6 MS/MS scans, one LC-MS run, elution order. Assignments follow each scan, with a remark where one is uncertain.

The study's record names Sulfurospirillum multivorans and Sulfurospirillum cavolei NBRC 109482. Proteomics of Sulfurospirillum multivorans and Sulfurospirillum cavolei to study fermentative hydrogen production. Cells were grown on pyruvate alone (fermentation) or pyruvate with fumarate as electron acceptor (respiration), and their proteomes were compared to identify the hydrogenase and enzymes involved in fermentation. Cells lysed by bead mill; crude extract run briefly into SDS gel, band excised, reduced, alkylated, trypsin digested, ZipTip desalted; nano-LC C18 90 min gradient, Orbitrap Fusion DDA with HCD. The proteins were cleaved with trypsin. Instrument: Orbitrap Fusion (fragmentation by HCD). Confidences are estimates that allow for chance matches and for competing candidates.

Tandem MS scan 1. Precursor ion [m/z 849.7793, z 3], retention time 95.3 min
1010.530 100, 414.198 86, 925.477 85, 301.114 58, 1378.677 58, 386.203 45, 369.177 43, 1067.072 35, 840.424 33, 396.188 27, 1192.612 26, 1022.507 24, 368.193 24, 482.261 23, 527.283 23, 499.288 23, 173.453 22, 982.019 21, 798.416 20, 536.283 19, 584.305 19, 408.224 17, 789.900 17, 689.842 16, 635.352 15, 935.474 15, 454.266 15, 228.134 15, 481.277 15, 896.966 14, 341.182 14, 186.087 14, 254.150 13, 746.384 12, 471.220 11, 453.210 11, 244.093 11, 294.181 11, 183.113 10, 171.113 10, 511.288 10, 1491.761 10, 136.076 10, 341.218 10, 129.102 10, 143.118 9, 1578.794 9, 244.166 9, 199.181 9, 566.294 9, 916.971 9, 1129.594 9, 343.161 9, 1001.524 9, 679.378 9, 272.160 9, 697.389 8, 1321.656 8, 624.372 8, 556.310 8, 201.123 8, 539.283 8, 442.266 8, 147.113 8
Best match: GGADLIGIGLTSIGEGLSHYVQNFK via the M+1 peak 0.99
Monoisotopic mass: 2545.3177 Da | Explained intensity: 81% | Order not fixed by the main ion series: G1-A3, G16-L17
Annotation:
1010.530 100 [y19 2+], 414.198 86 [b5], 925.477 85 [y17 2+], 301.114 58 [b4], 1378.677 58 [y12], 386.203 45 [a5], 369.177 43 [unassigned], 1067.072 35 [y20 2+], 840.424 33 [y15 2+], 396.188 27 [b5-H2O], 1192.612 26 [y10], 1022.507 24 [y8], 368.193 24 [unassigned], 482.261 23 [unassigned], 527.283 23 [b6], 499.288 23 [a6], 173.453 22 [unassigned], 982.019 21 [y18 2+], 798.416 20 [y6], 536.283 19 [y4], 584.305 19 [b7], 408.224 17 [y3], 789.900 17 [y14 2+], 689.842 16 [y12 2+], 635.352 15 [y5], 935.474 15 [y7], 454.266 15 [unassigned], 228.134 15 [int. VQ], 481.277 15 [unassigned], 896.966 14 [y16 2+], 341.182 14 [unassigned], 186.087 14 [b3], 254.150 13 [int. GLT-H2O], 746.384 12 [y13 2+], 471.220 11 [unassigned], 453.210 11 [unassigned], 244.093 11 [int. GAD], 294.181 11 [y2], 183.113 10 [int. SI-H2O], 171.113 10 [int. IG], 511.288 10 [unassigned], 1491.761 10 [y13], 136.076 10 [imm Y], 341.218 10 [int. IGIG], 129.102 10 [y1-H2O], 143.118 9 [int. IG-CO], 1578.794 9 [y14], 244.166 9 [unassigned], 199.181 9 [unassigned], 566.294 9 [b7-H2O], 916.971 9 [y17-NH3 2+], 1129.594 9 [unassigned], 343.161 9 [unassigned], 1001.524 9 [y19-H2O 2+], 679.378 9 [b8-H2O], 272.160 9 [int. GLT], 697.389 8 [b8], 1321.656 8 [y11], 624.372 8 [unassigned], 556.310 8 [a7], 201.123 8 [int. SI], 539.283 8 [unassigned], 442.266 8 [unassigned], 147.113 8 [y1]

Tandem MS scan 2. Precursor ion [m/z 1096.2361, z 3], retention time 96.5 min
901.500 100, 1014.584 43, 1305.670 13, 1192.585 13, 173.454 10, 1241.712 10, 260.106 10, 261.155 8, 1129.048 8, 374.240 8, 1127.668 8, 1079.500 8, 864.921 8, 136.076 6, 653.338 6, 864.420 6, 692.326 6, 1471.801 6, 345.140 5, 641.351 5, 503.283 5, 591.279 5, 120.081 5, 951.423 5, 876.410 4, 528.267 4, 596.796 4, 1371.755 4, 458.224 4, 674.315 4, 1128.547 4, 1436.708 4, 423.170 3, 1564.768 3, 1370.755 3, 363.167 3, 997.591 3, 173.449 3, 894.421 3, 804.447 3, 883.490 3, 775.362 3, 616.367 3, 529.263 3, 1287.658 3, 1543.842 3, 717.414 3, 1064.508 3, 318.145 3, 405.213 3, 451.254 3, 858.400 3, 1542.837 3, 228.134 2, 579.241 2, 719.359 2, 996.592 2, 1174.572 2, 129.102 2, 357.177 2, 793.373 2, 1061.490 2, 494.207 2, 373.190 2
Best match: VGFTGETTTGQLIM(+15.99)QYATENIIPSTLELGGK via the M+1 peak 0.90
Monoisotopic mass: 3284.6486 Da | Explained intensity: 77% | Order not fixed by the main ion series: V1-T4, G5-E6, G10-Q11, M14-Y16, G29-K31
Annotation:
901.500 100 [y9], 1014.584 43 [y10], 1305.670 13 [b13], 1192.585 13 [b12], 173.454 10 [unassigned], 1241.712 10 [y12], 260.106 10 [unassigned], 261.155 8 [y3], 1129.048 8 [unassigned], 374.240 8 [y4], 1127.668 8 [y11], 1079.500 8 [b11], 864.921 8 [unassigned], 136.076 6 [imm Y], 653.338 6 [unassigned], 864.420 6 [unassigned], 692.326 6 [b7], 1471.801 6 [y14], 345.140 5 [int. TEN], 641.351 5 [int. PSTLEL], 503.283 5 [y5], 591.279 5 [b6], 120.081 5 [imm F], 951.423 5 [unassigned], 876.410 4 [b9-H2O], 528.267 4 [int. PSTLE], 596.796 4 [unassigned], 1371.755 4 [y13 iso1], 458.224 4 [int. TENI], 674.315 4 [b7-H2O], 1128.547 4 [unassigned], 1436.708 4 [unassigned], 423.170 3 [unassigned], 1564.768 3 [unassigned], 1370.755 3 [y13], 363.167 3 [int. QYA], 997.591 3 [unassigned], 173.449 3 [unassigned], 894.421 3 [b9], 804.447 3 [y8], 883.490 3 [y9-H2O], 775.362 3 [b8-H2O], 616.367 3 [y6], 529.263 3 [unassigned], 1287.658 3 [b13-H2O], 1543.842 3 [y15 iso1], 717.414 3 [y7], 1064.508 3 [unassigned], 318.145 3 [unassigned], 405.213 3 [b4], 451.254 3 [y9 2+], 858.400 3 [unassigned], 1542.837 3 [y15], 228.134 2 [int. NI], 579.241 2 [unassigned], 719.359 2 [unassigned], 996.592 2 [unassigned], 1174.572 2 [b12-H2O], 129.102 2 [a2], 357.177 2 [int. ENI], 793.373 2 [b8], 1061.490 2 [b11-H2O], 494.207 2 [unassigned], 373.190 2 [unassigned]

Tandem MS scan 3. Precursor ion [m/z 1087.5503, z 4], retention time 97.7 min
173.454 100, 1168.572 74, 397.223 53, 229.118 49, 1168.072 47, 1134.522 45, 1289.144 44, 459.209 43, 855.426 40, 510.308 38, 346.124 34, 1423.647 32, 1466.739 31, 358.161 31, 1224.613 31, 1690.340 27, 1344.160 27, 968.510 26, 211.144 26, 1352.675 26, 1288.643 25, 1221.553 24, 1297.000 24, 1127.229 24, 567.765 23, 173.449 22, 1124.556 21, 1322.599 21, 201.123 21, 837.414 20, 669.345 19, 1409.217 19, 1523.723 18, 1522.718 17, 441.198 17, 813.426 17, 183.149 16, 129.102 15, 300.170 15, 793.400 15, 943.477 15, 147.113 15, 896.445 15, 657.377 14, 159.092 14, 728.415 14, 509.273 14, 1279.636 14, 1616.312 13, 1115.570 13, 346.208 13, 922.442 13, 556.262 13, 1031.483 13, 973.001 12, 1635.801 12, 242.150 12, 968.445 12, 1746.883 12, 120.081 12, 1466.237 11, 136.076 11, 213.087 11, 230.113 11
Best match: IDETPLWLFATQNLQQLSSFQHIIVTTSPDEHFYAQK via the M+1 peak 0.85 / IDETPLWLFATQN(+0.98)LQQLSSFQHIIVTTSPDEHFYAQK 0.05 / IDETPLWLFATQ(+0.98)NLQQLSSFQHIIVTTSPDEHFYAQK 0.05
Monoisotopic mass: 4345.1695 Da | Explained intensity: 82% | Order not fixed by the main ion series: I1-D2, A10-Q12, S19-Q21, H22-I23, P29-D30, H32-F33, A35-Q36
Annotation for the first candidate:
173.454 100 [unassigned], 1168.572 74 [y20 2+ iso1], 397.223 53 [int. PLW], 229.118 49 [b2], 1168.072 47 [y20 2+], 1134.522 45 [y9], 1289.144 44 [y22 2+ iso1], 459.209 43 [b4], 855.426 40 [b7], 510.308 38 [int. PLWL], 346.124 34 [int. DET], 1423.647 32 [y12], 1466.739 31 [y25 2+ iso1], 358.161 31 [b3], 1224.613 31 [y21 2+], 1690.340 27 [unassigned], 1344.160 27 [y23-NH3 2+], 968.510 26 [b8], 211.144 26 [int. PL], 1352.675 26 [y23 2+], 1288.643 25 [y22 2+], 1221.553 24 [y10], 1297.000 24 [unassigned], 1127.229 24 [unassigned], 567.765 23 [y9 2+], 173.449 22 [unassigned], 1124.556 21 [y19 2+], 1322.599 21 [y11], 201.123 21 [a2], 837.414 20 [b7-H2O], 669.345 19 [b6], 1409.217 19 [y24 2+], 1523.723 18 [y13 iso1], 1522.718 17 [y13], 441.198 17 [b4-H2O], 813.426 17 [unassigned], 183.149 16 [int. PL-CO], 129.102 15 [y1-H2O], 300.170 15 [int. LW], 793.400 15 [y6], 943.477 15 [y16 2+], 147.113 15 [y1], 896.445 15 [unassigned], 657.377 14 [int. PLWLF], 159.092 14 [imm W], 728.415 14 [int. PLWLFA], 509.273 14 [y4], 1279.636 14 [y22-H2O 2+], 1616.312 13 [y28 2+], 1115.570 13 [b9], 346.208 13 [y3], 922.442 13 [y7], 556.262 13 [b5], 1031.483 13 [unassigned], 973.001 12 [unassigned], 1635.801 12 [y14], 242.150 12 [int. LQ], 968.445 12 [unassigned], 1746.883 12 [unassigned], 120.081 12 [imm F], 1466.237 11 [y25 2+], 136.076 11 [imm Y], 213.087 11 [int. PD], 230.113 11 [int. TQ]

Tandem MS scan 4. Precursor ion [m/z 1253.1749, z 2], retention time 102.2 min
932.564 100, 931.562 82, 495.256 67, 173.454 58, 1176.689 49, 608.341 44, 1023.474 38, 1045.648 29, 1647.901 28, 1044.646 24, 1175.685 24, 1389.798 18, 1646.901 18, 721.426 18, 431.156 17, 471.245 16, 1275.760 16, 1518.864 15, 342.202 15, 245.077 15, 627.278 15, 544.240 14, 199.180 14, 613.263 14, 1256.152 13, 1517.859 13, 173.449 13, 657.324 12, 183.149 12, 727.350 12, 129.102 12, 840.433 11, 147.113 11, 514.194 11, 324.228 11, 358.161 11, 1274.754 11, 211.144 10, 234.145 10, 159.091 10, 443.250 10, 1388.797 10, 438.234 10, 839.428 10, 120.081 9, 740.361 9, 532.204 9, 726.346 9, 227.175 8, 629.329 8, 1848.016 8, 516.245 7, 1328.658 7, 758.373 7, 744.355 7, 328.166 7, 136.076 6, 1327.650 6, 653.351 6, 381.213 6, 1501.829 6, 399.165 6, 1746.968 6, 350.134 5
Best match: LIDEWTVEQNVMLPLIIGGFSK via the M+3 peak 0.80 / LIDEWTVEQN(+0.98)VMLPLIIGGFSK via the M+2 peak 0.10 / LIDEWTVEQ(+0.98)NVMLPLIIGGFSK via the M+2 peak 0.05
Annotation for the first candidate:
932.564 100 [y9 iso1], 931.562 82 [y9], 495.256 67 [y5], 173.454 58 [unassigned], 1176.689 49 [y11 iso1], 608.341 44 [y6], 1023.474 38 [unassigned], 1045.648 29 [y10 iso1], 1647.901 28 [unassigned], 1044.646 24 [y10], 1175.685 24 [y11], 1389.798 18 [y13 iso1], 1646.901 18 [unassigned], 721.426 18 [y7], 431.156 17 [int. DEW], 471.245 16 [b4], 1275.760 16 [y12 iso1], 1518.864 15 [unassigned], 342.202 15 [b3], 245.077 15 [unassigned], 627.278 15 [unassigned], 544.240 14 [int. IDEW], 199.180 14 [a2], 613.263 14 [unassigned], 1256.152 13 [unassigned], 1517.859 13 [unassigned], 173.449 13 [unassigned], 657.324 12 [b5], 183.149 12 [unassigned], 727.350 12 [unassigned], 129.102 12 [y1-H2O], 840.433 11 [b7-H2O iso1], 147.113 11 [y1], 514.194 11 [unassigned], 324.228 11 [int. LPL], 358.161 11 [int. IDE], 1274.754 11 [y12], 211.144 10 [unassigned], 234.145 10 [y2], 159.091 10 [imm W], 443.250 10 [a4], 1388.797 10 [y13], 438.234 10 [y4], 839.428 10 [b7-H2O], 120.081 9 [imm F], 740.361 9 [b6-H2O], 532.204 9 [int. DEWT], 726.346 9 [unassigned], 227.175 8 [b2], 629.329 8 [a5], 1848.016 8 [unassigned], 516.245 7 [int. EWTV], 1328.658 7 [b11 iso1], 758.373 7 [b6], 744.355 7 [unassigned], 328.166 7 [unassigned], 136.076 6 [unassigned], 1327.650 6 [b11], 653.351 6 [unassigned], 381.213 6 [y3], 1501.829 6 [unassigned], 399.165 6 [unassigned], 1746.968 6 [unassigned], 350.134 5 [unassigned]

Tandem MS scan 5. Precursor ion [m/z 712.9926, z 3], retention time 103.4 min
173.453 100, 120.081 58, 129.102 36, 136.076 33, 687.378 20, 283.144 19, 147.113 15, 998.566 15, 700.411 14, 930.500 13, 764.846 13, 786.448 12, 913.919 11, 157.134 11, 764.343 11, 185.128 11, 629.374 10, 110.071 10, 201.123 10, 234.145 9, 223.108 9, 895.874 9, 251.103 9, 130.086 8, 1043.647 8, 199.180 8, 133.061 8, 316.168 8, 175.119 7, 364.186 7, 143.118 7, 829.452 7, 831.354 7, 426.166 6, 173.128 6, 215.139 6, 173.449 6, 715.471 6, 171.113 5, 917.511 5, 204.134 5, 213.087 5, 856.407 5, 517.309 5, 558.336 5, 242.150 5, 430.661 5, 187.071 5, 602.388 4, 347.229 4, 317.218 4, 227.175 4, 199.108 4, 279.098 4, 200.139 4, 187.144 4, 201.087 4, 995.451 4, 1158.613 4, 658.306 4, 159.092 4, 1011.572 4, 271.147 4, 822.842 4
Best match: FYDALPDIVAHYM(+15.99)AEISK plus a calcium ion in place of two protons (+37.947 Da), site not determined 0.30 / FYDALPDIVAH(+15.99)YMAEISK + a calcium ion in place of two protons (+37.947 Da) (site open) 0.05
Annotation for the first candidate:
173.453 100 [unassigned], 120.081 58 [imm F], 129.102 36 [y1-H2O], 136.076 33 [imm Y], 687.378 20 [unassigned], 283.144 19 [a2], 147.113 15 [y1], 998.566 15 [unassigned], 700.411 14 [unassigned], 930.500 13 [unassigned], 764.846 13 [y13 2+ iso1], 786.448 12 [unassigned], 913.919 11 [y16 2+], 157.134 11 [unassigned], 764.343 11 [y13 2+], 185.128 11 [unassigned], 629.374 10 [unassigned], 110.071 10 [imm H], 201.123 10 [unassigned], 234.145 9 [y2], 223.108 9 [unassigned], 895.874 9 [b15 2+], 251.103 9 [unassigned], 130.086 8 [y1-NH3], 1043.647 8 [unassigned], 199.180 8 [unassigned], 133.061 8 [unassigned], 316.168 8 [unassigned], 175.119 7 [unassigned], 364.186 7 [unassigned], 143.118 7 [unassigned], 829.452 7 [unassigned], 831.354 7 [b14 2+], 426.166 6 [b3], 173.128 6 [unassigned], 215.139 6 [unassigned], 173.449 6 [unassigned], 715.471 6 [unassigned], 171.113 5 [unassigned], 917.511 5 [unassigned], 204.134 5 [unassigned], 213.087 5 [unassigned], 856.407 5 [y15 2+], 517.309 5 [unassigned], 558.336 5 [unassigned], 242.150 5 [unassigned], 430.661 5 [unassigned], 187.071 5 [unassigned], 602.388 4 [unassigned], 347.229 4 [y3], 317.218 4 [unassigned], 227.175 4 [unassigned], 199.108 4 [unassigned], 279.098 4 [unassigned], 200.139 4 [unassigned], 187.144 4 [unassigned], 201.087 4 [unassigned], 995.451 4 [y17 2+], 1158.613 4 [unassigned], 658.306 4 [unassigned], 159.092 4 [unassigned], 1011.572 4 [unassigned], 271.147 4 [unassigned], 822.842 4 [unassigned]

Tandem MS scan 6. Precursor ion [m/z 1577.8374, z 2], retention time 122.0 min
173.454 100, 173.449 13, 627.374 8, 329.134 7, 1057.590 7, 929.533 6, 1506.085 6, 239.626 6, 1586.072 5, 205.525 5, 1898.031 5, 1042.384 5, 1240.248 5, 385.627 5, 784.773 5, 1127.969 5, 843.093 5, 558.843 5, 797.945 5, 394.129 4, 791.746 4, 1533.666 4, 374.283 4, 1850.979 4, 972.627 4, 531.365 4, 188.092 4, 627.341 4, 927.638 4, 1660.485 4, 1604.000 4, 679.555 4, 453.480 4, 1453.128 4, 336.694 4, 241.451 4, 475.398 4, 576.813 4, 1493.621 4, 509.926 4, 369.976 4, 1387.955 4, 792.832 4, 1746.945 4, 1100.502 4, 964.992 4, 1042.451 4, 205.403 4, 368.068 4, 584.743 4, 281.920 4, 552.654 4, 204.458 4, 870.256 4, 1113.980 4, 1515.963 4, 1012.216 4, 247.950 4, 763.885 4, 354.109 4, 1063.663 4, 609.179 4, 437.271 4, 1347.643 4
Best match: AISPVYAIELLGTMFGGYNVQPLVDALSSK via the M+1 peak 0.60
Annotation:
173.454 100 [unassigned], 173.449 13 [unassigned], 627.374 8 [unassigned], 329.134 7 [unassigned], 1057.590 7 [b10], 929.533 6 [y9], 1506.085 6 [unassigned], 239.626 6 [unassigned], 1586.072 5 [unassigned], 205.525 5 [unassigned], 1898.031 5 [unassigned], 1042.384 5 [unassigned], 1240.248 5 [unassigned], 385.627 5 [unassigned], 784.773 5 [unassigned], 1127.969 5 [unassigned], 843.093 5 [unassigned], 558.843 5 [unassigned], 797.945 5 [unassigned], 394.129 4 [unassigned], 791.746 4 [unassigned], 1533.666 4 [unassigned], 374.283 4 [unassigned], 1850.979 4 [unassigned], 972.627 4 [unassigned], 531.365 4 [unassigned], 188.092 4 [unassigned], 627.341 4 [unassigned], 927.638 4 [unassigned], 1660.485 4 [unassigned], 1604.000 4 [unassigned], 679.555 4 [unassigned], 453.480 4 [unassigned], 1453.128 4 [unassigned], 336.694 4 [unassigned], 241.451 4 [unassigned], 475.398 4 [unassigned], 576.813 4 [unassigned], 1493.621 4 [unassigned], 509.926 4 [unassigned], 369.976 4 [unassigned], 1387.955 4 [unassigned], 792.832 4 [unassigned], 1746.945 4 [unassigned], 1100.502 4 [unassigned], 964.992 4 [unassigned], 1042.451 4 [unassigned], 205.403 4 [unassigned], 368.068 4 [unassigned], 584.743 4 [unassigned], 281.920 4 [unassigned], 552.654 4 [unassigned], 204.458 4 [unassigned], 870.256 4 [unassigned], 1113.980 4 [unassigned], 1515.963 4 [unassigned], 1012.216 4 [unassigned], 247.950 4 [unassigned], 763.885 4 [unassigned], 354.109 4 [unassigned], 1063.663 4 [unassigned], 609.179 4 [unassigned], 437.271 4 [unassigned], 1347.643 4 [unassigned]